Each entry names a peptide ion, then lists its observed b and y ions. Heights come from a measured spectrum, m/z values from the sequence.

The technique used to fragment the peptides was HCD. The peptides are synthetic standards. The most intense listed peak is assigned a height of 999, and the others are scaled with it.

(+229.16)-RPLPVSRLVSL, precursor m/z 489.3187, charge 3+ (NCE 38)
'870.541': 999 (y(8))
'219.134': 704 (y(2))
'674.420': 590 (y(6))
'132.102': 431 (y(1))
'773.488': 431 (y(7))
'396.768': 386 (b(5)++)
'193.639': 340 (b(1)++)
'298.708': 295 (b(3)++)
'440.284': 227 (b(6)++)
'1080.678': 204 (y(10))
'386.271': 182 (b(1))
'347.234': 159 (b(4)++)
'435.774': 159 (y(8)++)
'518.335': 114 (b(7)++)
'624.411': 114 (b(9)++)
'242.166': 91 (b(2)++)
'431.286': 91 (y(4))
'387.248': 68 (y(7)++)
'596.408': 68 (b(3))
'574.877': 45 (b(8)++)
'587.388': 45 (y(5))
'667.927': 45 (b(10)++)
'318.202': 23 (y(3))
'879.561': 23 (b(6))
'983.625': 23 (y(9))

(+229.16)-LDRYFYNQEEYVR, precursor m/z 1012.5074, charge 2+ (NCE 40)
'175.119': 999 (y(1))
'458.281': 569 (b(2))
'437.251': 410 (y(3))
'729.864': 390 (b(9)++)
'794.386': 320 (b(10)++)
'566.293': 290 (y(4))
'343.254': 220 (b(1))
'783.870': 220 (y(11)++)
'665.343': 200 (b(8)++)
'601.314': 150 (b(7)++)
'274.187': 120 (y(2))
'1100.501': 120 (y(8))
'614.382': 80 (b(3))
'823.394': 80 (y(6))
'1201.620': 80 (b(7))
'1247.569': 80 (y(9))
'1410.632': 80 (y(10))
'875.917': 70 (b(11)++)
'937.437': 70 (y(7))
'695.336': 40 (y(5))
'925.452': 40 (b(12)++)
'1087.577': 40 (b(6))

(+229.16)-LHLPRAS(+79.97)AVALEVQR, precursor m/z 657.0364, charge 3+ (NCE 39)
'175.119': 999 (y(1))
'423.779': 649 (b(5)++)
'480.313': 639 (b(2))
'402.246': 549 (y(3))
'343.254': 519 (b(1))
'593.397': 500 (b(3))
'715.410': 390 (y(6))
'885.515': 250 (y(8))
'644.373': 200 (y(5))
'814.478': 170 (y(7))
'531.289': 150 (y(4))
'459.298': 130 (b(6)++)
'627.850': 130 (b(9)++)
'663.368': 120 (b(10)++)
'303.178': 100 (y(2))
'784.432': 70 (b(12)++)
'240.660': 60 (b(2)++)
'297.202': 60 (b(3)++)
'719.910': 50 (b(11)++)
'813.927': 30 (y(14)++)
'345.729': 20 (b(4)++)
'688.856': 20 (y(12)++)
'690.450': 20 (b(4))
'322.690': 10 (y(5)++)
'443.261': 10 (y(8)++)

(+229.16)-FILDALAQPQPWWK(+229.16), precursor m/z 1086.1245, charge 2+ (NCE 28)
'1070.599': 999 (y(6))
'1101.651': 789 (b(8))
'845.487': 679 (y(4))
'718.434': 617 (b(4))
'973.592': 469 (b(7))
'902.555': 419 (b(6))
'376.276': 345 (y(1))
'789.471': 345 (b(5))
'562.355': 271 (y(2))
'490.323': 259 (b(2))
'377.239': 210 (b(1))
'1269.694': 210 (y(8))
'603.407': 185 (b(3))
'1198.657': 136 (y(7))
'1326.762': 123 (b(10))
'1453.815': 123 (y(10))
'1382.778': 74 (y(9))
'1568.842': 49 (y(11))
'1681.926': 37 (y(12))
'748.434': 25 (y(3))
'1795.010': 12 (y(13))

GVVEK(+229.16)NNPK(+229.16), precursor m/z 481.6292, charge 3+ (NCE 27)
'473.328': 999 (y(2))
'594.361': 200 (y(6)++)
'529.840': 190 (y(5)++)
'237.168': 150 (y(2)++)
'376.276': 140 (y(1))
'643.895': 110 (y(7)++)
'701.414': 100 (y(4))
'485.780': 70 (b(7)++)
'587.371': 70 (y(3))
'157.097': 50 (b(2))
'256.166': 50 (b(3))
'742.466': 50 (b(5))
'294.189': 30 (y(3)++)
'428.758': 30 (b(6)++)
'856.509': 30 (b(6))

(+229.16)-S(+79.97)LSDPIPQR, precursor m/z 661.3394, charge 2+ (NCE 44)
'610.367': 999 (y(5))
'175.119': 340 (y(1))
'400.230': 280 (y(3))
'397.169': 60 (b(1))
'712.312': 50 (b(4))
'513.314': 30 (y(4))
'303.178': 20 (y(2))
'812.426': 10 (y(7))

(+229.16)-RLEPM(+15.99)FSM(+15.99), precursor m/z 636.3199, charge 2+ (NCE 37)
'628.398': 999 (b(3))
'166.053': 729 (y(1))
'253.085': 659 (y(2))
'363.229': 619 (b(4)++)
'436.747': 549 (b(5)++)
'386.271': 430 (b(1))
'499.355': 160 (b(2))
'553.797': 160 (b(7)++)
'725.451': 160 (b(4))
'872.486': 160 (b(5))
'510.281': 130 (b(6)++)
'400.154': 80 (y(3))

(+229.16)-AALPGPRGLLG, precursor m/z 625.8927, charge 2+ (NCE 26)
'766.457': 999 (y(8))
'485.328': 859 (b(3))
'588.377': 519 (b(10)++)
'446.782': 330 (b(7)++)
'950.578': 330 (y(10))
'372.244': 270 (b(2))
'879.541': 210 (y(9))
'301.207': 190 (b(1))
'639.403': 140 (b(5))
'531.835': 110 (b(9)++)
'189.123': 50 (y(2))
'612.383': 50 (y(6))
'669.404': 50 (y(7))
'475.293': 40 (b(8)++)

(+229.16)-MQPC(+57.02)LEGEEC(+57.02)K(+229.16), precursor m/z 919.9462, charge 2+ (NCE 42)
'361.211': 999 (b(1))
'489.269': 629 (b(2))
'536.306': 250 (y(2))
'376.276': 230 (y(1))
'851.413': 210 (y(5))
'665.349': 120 (y(3))
'746.353': 110 (b(4))
'1350.623': 90 (y(9))
'980.456': 80 (y(6))
'988.479': 70 (b(6))
'859.437': 60 (b(5))
'794.392': 50 (y(4))
'1093.540': 50 (y(7))
'1253.570': 50 (y(8))
'1174.543': 30 (b(8))

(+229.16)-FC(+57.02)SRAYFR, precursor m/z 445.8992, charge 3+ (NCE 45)
'175.119': 999 (y(1))
'377.239': 569 (b(1))
'556.288': 490 (y(4))
'390.705': 430 (b(4)++)
'485.251': 310 (y(3))
'322.187': 290 (y(2))
'537.269': 260 (b(2))
'624.301': 130 (b(3))
'480.229': 60 (y(7)++)
'426.223': 50 (b(5)++)
'400.214': 40 (y(6)++)
'507.755': 20 (b(6)++)

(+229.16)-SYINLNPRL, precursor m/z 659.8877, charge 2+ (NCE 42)
'707.393': 999 (b(4))
'480.266': 799 (b(2))
'317.202': 549 (b(1))
'593.350': 500 (b(3))
'385.256': 410 (y(3))
'820.477': 290 (b(5))
'934.520': 240 (b(6))
'594.340': 230 (b(8)++)
'726.426': 180 (y(6))
'499.299': 130 (y(4))
'1002.573': 100 (y(8))
'612.383': 90 (y(5))
'839.510': 80 (y(7))
'1031.572': 50 (b(7))
'288.203': 40 (y(2))
'132.102': 20 (y(1))